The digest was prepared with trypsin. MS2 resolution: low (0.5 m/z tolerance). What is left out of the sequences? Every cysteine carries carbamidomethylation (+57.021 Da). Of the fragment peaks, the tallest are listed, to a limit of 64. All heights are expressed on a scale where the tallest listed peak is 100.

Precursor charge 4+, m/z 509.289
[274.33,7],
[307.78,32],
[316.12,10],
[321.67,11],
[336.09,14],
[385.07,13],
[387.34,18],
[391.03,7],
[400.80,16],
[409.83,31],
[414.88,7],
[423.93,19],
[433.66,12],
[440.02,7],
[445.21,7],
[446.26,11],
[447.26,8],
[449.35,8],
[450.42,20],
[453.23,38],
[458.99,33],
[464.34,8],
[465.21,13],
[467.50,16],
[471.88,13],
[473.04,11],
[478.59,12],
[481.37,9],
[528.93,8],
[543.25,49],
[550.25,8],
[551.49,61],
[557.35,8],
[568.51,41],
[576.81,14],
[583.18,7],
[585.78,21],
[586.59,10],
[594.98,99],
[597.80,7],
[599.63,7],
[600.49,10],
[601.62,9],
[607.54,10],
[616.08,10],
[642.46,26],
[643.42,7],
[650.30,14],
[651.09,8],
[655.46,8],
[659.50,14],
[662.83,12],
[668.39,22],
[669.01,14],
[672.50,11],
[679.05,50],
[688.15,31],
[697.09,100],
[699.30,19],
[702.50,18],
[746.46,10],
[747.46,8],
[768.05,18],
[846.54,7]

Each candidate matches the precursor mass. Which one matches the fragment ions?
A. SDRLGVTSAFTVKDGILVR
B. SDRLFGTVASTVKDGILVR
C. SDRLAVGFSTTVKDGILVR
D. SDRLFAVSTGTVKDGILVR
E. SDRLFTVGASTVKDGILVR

Answer C: SDRLAVGFSTTVKDGILVR.

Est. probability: 99%
Peak labels:
y2	274.33
b6^2	321.67
y3	387.34
b8^2	423.93
y8^2	450.42
b9^2	467.50
b5	543.25
y10^2	551.49
y5	557.35
b11^2	568.51
y11^2	594.98
b6	642.46
b6 iso1	643.42
y6-NH3	655.46
y12^2	668.39
y6	672.50
y13^2	697.09
b7	699.30
y14^2	746.46
b15^2	768.05
b8	846.54